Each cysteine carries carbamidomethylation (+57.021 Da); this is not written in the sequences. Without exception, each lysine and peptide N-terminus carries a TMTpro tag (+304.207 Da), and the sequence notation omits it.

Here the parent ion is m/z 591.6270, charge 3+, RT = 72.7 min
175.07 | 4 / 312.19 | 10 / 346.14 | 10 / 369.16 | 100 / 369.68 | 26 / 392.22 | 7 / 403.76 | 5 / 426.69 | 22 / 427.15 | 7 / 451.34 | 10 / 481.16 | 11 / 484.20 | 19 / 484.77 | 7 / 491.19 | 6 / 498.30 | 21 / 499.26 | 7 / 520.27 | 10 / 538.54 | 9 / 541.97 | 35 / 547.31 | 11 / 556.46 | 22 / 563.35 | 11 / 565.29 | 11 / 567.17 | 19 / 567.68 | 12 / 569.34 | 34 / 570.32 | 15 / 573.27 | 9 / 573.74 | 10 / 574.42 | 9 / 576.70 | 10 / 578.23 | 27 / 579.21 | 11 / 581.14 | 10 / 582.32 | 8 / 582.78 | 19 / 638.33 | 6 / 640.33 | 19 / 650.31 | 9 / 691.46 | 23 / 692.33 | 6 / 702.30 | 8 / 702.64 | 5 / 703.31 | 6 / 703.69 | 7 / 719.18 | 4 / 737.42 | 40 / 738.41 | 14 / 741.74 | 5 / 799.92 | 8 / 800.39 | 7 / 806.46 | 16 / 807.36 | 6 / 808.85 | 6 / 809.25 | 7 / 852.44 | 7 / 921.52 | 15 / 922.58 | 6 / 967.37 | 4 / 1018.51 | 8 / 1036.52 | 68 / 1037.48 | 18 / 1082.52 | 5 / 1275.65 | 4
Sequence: SWLDDDPAAWHR
Confidence: confident
Could also be: nothing close
PTMs: only the fixed ones | Calculated mass: 1771.8603 Da | Error: -0.6 ppm | From protein: Transcriptional regulator, TetR family (KY5_0918c, A0A291Q365) | Residues: 96-107 | Organism: Streptomyces formicae | Precursor neutral mass: 1771.859 Da
Labelled peaks:
| m/z | ion |
|---|---|
| 175.07 | y1 |
| 312.19 | y2 |
| 498.30 | y3 |
| 569.34 | y4 |
| 640.33 | y5 |
| 737.42 | y6 |
| 369.16 | y6++ |
| 852.44 | y7 |
| 426.69 | y7++ |
| 967.37 | y8 |
| 484.20 | y8++ |
| 1082.52 | y9 |
| 541.97 | y9++ |
| 392.22 | b1 |
| 578.23 | b2 |
| 806.46 | b4 |
| 403.76 | b4++ |
| 921.52 | b5 |
| 1036.52 | b6 |
| 567.17 | b7++ |
| 1275.65 | b9 |
| 638.33 | b9++ |
| 799.92 | b11++ |
| 1018.51 | b6-H2O |
| 691.46 | b3 or y11++ |
| 499.26 | y3 isotope |
| 570.32 | y4 isotope |
| 579.21 | b2 isotope |
| 738.41 | y6 isotope |
| 807.36 | b4 isotope |
| 922.58 | b5 isotope |
| 1037.48 | b6 isotope |

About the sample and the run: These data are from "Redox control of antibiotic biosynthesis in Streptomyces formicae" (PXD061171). Organism(s): Streptomyces formicae. Sample conditions: material: whole-cell biomass; medium: SFM agar; time: 5 days growth. Digested with trypsin. Note that the data were acquired on Orbitrap Eclipse with CID fragmentation. Fragment m/z values are accurate only to about 0.5.